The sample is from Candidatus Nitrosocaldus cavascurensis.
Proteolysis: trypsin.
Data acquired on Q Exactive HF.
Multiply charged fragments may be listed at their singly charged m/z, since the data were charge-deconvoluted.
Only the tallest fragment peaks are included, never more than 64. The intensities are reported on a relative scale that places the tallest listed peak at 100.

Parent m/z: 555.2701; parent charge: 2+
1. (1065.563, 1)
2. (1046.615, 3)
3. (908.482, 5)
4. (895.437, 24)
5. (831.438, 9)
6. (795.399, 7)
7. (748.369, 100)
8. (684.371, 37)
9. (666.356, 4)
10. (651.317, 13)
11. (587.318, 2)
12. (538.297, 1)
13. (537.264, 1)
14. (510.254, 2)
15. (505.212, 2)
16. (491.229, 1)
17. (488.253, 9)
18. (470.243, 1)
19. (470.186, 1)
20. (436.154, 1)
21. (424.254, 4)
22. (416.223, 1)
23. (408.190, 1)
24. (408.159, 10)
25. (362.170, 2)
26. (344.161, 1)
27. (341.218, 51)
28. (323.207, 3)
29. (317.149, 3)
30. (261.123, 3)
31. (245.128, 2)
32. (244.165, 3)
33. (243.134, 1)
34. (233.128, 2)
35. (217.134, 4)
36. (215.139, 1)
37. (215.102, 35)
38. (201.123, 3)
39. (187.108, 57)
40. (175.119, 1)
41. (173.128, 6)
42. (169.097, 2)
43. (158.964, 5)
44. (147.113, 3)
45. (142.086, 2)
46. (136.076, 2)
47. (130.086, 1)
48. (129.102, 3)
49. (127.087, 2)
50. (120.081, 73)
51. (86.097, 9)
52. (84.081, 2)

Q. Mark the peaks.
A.
ion	m/z
imm(K-NH3)	84.081
imm(F)	120.081
y(1)-H2O	129.102
y(1)-NH3	130.086
imm(Y)	136.076
y(1)	147.113
a(2)	187.108
b(2)	215.102
int FP-CO	217.134
int PY-CO	233.128
y(2)	244.165
int FP	245.128
int PY	261.123
y(3)-H2O	323.207
y(3)	341.218
b(3)-H2O	344.161
b(3)	362.170
int PYM[Oxidation]	408.159
int FPY	408.190
y(4)-CH4SO	424.254
y(4)-H2O	470.243
y(4)	488.253
int PYM[Oxidation]P	505.212
y(5)-CH4SO	587.318
y(5)	651.317
y(6)-CH4SO	684.371
y(6)	748.369
y(7)-CH4SO	831.438
y(7)	895.437

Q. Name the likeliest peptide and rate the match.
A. DVFPYM[Oxidation]PPK 99%